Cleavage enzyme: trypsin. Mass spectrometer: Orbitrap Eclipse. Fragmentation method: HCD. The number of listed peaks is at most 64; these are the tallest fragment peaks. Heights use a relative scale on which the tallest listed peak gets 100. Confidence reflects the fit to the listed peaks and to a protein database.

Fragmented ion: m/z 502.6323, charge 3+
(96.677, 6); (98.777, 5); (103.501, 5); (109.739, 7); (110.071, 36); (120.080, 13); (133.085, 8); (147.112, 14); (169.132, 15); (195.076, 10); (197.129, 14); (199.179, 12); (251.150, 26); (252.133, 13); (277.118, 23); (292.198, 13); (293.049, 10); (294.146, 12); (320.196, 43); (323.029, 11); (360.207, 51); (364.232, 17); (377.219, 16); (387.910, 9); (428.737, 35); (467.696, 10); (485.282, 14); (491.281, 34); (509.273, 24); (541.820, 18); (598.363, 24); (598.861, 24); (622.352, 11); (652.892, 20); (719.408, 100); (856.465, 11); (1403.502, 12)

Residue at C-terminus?
K = lysine.

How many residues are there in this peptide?
14 residues.

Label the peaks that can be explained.
719.41: y7+ | 360.21: y7++ | 110.07: Imm-H | 428.74: y8++ | 251.15: internal-LH | 598.86: y11++ isotope | 598.36: y11++ | 509.27: y5+ | 541.82: y10++ | 364.23: internal-LLH | 377.22: y3-H2O+ | 169.13: internal-PV-CO | 485.28: y9++ | 197.13: internal-PV | 147.11: y1+ | 120.08: Imm-F | 294.15: b3-NH3+ | 622.35: y6+ | 856.47: y8+ | 195.08: b2-NH3+

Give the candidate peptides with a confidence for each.
NPVLLLHPLGGFTK - high, 99%

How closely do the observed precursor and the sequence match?
The mass error is -1.0 ppm, as the calculated m/z is 502.6328.